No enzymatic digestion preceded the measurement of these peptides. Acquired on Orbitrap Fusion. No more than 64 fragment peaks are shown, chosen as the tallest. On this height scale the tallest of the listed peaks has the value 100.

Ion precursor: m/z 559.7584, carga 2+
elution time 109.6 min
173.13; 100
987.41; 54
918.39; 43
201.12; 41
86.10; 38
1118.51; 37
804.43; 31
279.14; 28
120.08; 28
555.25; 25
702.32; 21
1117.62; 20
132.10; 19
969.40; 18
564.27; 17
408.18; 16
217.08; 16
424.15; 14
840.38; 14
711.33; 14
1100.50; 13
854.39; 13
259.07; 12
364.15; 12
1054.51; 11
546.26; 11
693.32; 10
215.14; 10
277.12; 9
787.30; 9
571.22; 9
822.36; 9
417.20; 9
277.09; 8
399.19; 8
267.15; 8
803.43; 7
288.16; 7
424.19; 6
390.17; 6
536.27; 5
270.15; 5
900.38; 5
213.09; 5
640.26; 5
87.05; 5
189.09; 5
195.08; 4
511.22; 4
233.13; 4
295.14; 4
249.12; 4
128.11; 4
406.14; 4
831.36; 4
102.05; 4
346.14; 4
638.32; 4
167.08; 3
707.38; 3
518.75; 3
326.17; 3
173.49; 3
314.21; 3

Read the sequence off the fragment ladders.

The neutral mass of the precursor (m/z 559.7584, 2+) is 1117.502 Da.

Stepping through the y ions from the C-terminus, beginning from water plus a proton (19.018):
y1 132.10: +113.08 = L/I
y2 279.14: +147.04 = M(+15.99)
y3 408.18: +129.04 = E
y4 555.25: +147.07 = F
y5 702.32: +147.07 = F
y6 831.36: +129.04 = E
y7 918.39: +87.03 = S
Last y ion to whole peptide (MH+): 200.12 = a mass that would fit L/I + S, or T + V

Reading from the N-terminal end, the b series starts at a proton (1.007):
b2 201.12: +200.11 = a mass that would fit L/I + S, or T + V
b3 288.16: +87.04 = S
b4 417.20: +129.04 = E
b5 564.27: +147.07 = F
b6 711.33: +147.06 = F
b7 840.38: +129.05 = E
b8 987.41: +147.03 = M(+15.99)
From the last b ion to the whole peptide (MH+ - H2O): 113.09 = L/I

These singly charged ions give only part of the sequence: [200.11 Da]SEFFEM[Oxidation]L. Mass does not tell L from I, so L stands for either.

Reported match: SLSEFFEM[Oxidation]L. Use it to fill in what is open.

200.11 = SL (calculated 200.116)
The whole peptide comes to 1117.500 Da, against 1117.502 measured.

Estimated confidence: 99%
Ion assignments: 86.10: L/I immonium; 102.05: E immonium; 120.08: F immonium; 132.10: y1; 173.13: a2; 189.09: int SE-CO; 201.12: b2; 215.14: y2-CH4SO; 217.08: int SE; 249.12: int EF-CO; 259.07: int EM[Oxidation]-H2O; 267.15: int FF-CO; 270.15: b3-H2O; 277.09: int EM[Oxidation]; 277.12: int EF; 279.14: y2; 288.16: b3; 295.14: int FF; 346.14: int SEF-H2O; 364.15: int SEF; 390.17: y3-H2O; 399.19: b4-H2O; 406.14: int FEM[Oxidation]-H2O; 408.18: y3; 417.20: b4; 424.15: int FEM[Oxidation]; 424.19: int EFF; 511.22: int SEFF; 536.27: a5; 546.26: b5-H2O; 555.25: y4; 564.27: b5; 571.22: int FFEM[Oxidation]; 638.32: y5-CH4SO; 693.32: b6-H2O; 702.32: y5; 711.33: b6; 822.36: b7-H2O; 831.36: y6; 840.38: b7; 854.39: y7-CH4SO; 900.38: y7-H2O; 918.39: y7; 969.40: b8-H2O; 987.41: b8; 1118.51: parent